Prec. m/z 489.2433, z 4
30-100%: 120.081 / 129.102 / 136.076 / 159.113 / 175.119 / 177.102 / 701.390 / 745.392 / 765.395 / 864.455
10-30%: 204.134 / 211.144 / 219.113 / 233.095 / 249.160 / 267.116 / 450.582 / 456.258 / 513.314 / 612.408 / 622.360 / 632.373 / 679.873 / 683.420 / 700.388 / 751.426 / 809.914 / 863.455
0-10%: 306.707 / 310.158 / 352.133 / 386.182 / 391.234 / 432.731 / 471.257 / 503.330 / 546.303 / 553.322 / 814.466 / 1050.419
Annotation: {"imm(F)": 120.081, "y1": 175.119, "a2": 177.102, "internal RGEL": 456.258, "y4": 503.330, "y11^2": 622.360, "y5": 632.373, "y12^2": 679.873, "y13^2": 745.392, "y14^2": 809.914}
First choice: GFMEMN(deam)GRGELVESLKR
Match probability: 90%
Lower-ranked matches: none
Formula: C82H136N24O27S2 | Theoretical neutral mass: 1952.9448 Da | Matched intensity: 34% | Cleavages seen: 7 of 16 | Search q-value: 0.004 | Protein: Lipid droplet-regulating VLDL assembly factor AUP1 (AUP1, Q9Y679) | Protein positions: 128-144 | Precursor neutral mass: 1952.944 Da | Stretches of unproven order: G1-M3, G7-V12, S14-K16

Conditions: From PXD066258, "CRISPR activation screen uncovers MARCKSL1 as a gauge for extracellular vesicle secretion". The sample under study is from Homo sapiens. Protease for the digest: trypsin. Frag. method: HCD.